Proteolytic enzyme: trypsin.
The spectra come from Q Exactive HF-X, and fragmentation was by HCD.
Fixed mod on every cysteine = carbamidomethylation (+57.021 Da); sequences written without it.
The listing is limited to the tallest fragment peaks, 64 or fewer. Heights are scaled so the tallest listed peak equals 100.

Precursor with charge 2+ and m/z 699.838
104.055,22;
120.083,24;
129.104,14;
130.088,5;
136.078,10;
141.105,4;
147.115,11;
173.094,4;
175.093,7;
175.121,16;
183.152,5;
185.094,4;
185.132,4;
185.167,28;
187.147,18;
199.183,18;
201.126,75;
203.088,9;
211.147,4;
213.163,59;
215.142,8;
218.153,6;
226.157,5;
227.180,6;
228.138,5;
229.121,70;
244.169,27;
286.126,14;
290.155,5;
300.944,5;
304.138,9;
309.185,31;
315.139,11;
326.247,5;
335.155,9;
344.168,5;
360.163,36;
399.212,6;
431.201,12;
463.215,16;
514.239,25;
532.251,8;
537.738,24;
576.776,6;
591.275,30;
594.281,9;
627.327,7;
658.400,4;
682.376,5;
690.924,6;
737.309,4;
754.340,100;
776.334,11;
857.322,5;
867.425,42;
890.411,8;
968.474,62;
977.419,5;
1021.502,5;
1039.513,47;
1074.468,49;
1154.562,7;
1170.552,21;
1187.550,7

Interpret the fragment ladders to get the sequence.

Taking the precursor at m/z 699.838 with its charge of 2+, we get a neutral mass of 1397.661 Da.

The y series goes from the C-terminus, and its starting value is water plus a proton (19.018):
y1 175.121: +156.103 = R
y2 335.155: +160.034 = C(+57.02)
y3 463.215: +128.060 = Q
y4 591.275: +128.060 = Q
y5 754.340: +163.065 = Y
y6 867.425: +113.085 = L/I
y7 968.474: +101.049 = T
y8 1039.513: +71.039 = A
y9 1170.552: +131.039 = M
How far from the last y ion to MH+? 228.12 = maybe D + L/I, or E + V; order not shown

b ladder as read from the N-terminus, with a proton (1.007) as the base:
b2 229.121: +228.114 = maybe D + L/I, or E + V; order not shown
b3 360.163: +131.042 = M
b4 431.201: +71.038 = A
b5 532.251: +101.050 = T

The steps fix [228.114]MATLYQQCR, where a mass stands for residues that they leave open. L = Leu or Ile.

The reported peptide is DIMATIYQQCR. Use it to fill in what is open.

DI weighs 228.111, for the gap of 228.114.
Total: 1397.643 Da calculated, 1397.661 Da from the precursor.

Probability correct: 0.99
Ion assignments: y1 (175.12); y2 (335.16); y3 (463.22); y4 (591.28); y5 (754.34); y6 (867.43); y7 (968.47); y8 (1039.51); y9 (1170.55); b2 (229.12); b3 (360.16); b4 (431.20); b5 (532.25); y5-NH3 (737.31); y8-H2O (1021.50); y9-H2O²⁺ (576.78); b5-H2O (514.24); b6-H2O (627.33); a2 (201.13); int AT (173.09); int MA-CO (175.09); int TI-CO (187.15); int MA (203.09); int TI (215.14); int MAT-H2O (286.13); int MAT (304.14); Imm-M (104.06); Imm-Y (136.08)